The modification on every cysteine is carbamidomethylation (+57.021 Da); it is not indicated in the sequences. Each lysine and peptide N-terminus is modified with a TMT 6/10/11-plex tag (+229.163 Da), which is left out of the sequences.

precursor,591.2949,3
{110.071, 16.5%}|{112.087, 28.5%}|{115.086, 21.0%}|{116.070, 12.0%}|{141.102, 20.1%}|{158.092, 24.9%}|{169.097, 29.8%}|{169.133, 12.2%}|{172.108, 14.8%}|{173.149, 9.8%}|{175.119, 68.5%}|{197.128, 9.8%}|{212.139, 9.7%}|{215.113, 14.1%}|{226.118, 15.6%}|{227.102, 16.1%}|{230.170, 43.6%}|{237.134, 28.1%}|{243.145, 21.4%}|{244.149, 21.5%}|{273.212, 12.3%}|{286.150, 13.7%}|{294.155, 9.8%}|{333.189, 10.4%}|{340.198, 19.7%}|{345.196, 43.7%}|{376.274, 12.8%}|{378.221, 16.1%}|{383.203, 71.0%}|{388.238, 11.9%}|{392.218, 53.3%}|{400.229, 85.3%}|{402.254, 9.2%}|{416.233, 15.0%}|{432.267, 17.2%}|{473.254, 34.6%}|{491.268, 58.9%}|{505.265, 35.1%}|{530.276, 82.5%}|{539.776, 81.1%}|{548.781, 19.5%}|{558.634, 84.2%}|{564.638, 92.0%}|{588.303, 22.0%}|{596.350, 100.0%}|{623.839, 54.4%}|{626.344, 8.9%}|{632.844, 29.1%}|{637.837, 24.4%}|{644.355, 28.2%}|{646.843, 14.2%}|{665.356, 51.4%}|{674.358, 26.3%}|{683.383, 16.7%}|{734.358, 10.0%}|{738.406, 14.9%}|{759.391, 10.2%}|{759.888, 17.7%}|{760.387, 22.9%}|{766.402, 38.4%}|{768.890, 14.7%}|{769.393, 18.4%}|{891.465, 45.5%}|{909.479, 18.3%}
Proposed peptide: DAGGPRPES(ph)PVPAGR
Confidence: 99%
Chemical formula: C69[13C]4H120N22[15N]O26P; Calculated monoisotopic mass: 1770.8617 Da; Error: +0.7 ppm; Explained intensity: 62%; From protein: Phosphatidylserine synthase 2 (PTDSS2, Q9BVG9); Observed mass: 1770.863 Da; Stretches of unproven order: P5-R6, P7-E8, P10-V11, P12-G14
What each peak is:
mz,ion
175.12,y1
400.23,y4
596.35,y6
345.20,b1
416.23,b2
473.25,b3
530.28,b4
392.22,b6²⁺
505.27,b8²⁺
158.09,y1-NH3
215.11,y2-NH3
286.15,y3-NH3
383.20,y4-NH3
333.19,y7-H3PO4²⁺
891.47,y9-H3PO4
665.36,y14-H3PO4²⁺
766.40,b6-NH3
539.78,b9-H3PO4²⁺
588.30,b10-H3PO4²⁺
637.84,b11-H3PO4²⁺
388.24,a2
558.63,parent-H3PO4³⁺
141.10,internal PA-CO
169.10,internal PA
169.13,internal PV-CO
197.13,internal PV
226.12,internal PAG
227.10,internal PE
112.09,imm(R-NH3)
230.17,cleaved tag

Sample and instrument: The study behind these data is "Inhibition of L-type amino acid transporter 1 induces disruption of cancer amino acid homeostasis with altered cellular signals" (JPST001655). Sample source (organism): Homo sapiens. Sample conditions: material: biliary tract cancer cells; strain: KKU-100; time: 15 min; extract: Fe(III)-IMAC phosphopeptide enrichment. Digestion protease: trypsin. Recorded on Q Exactive.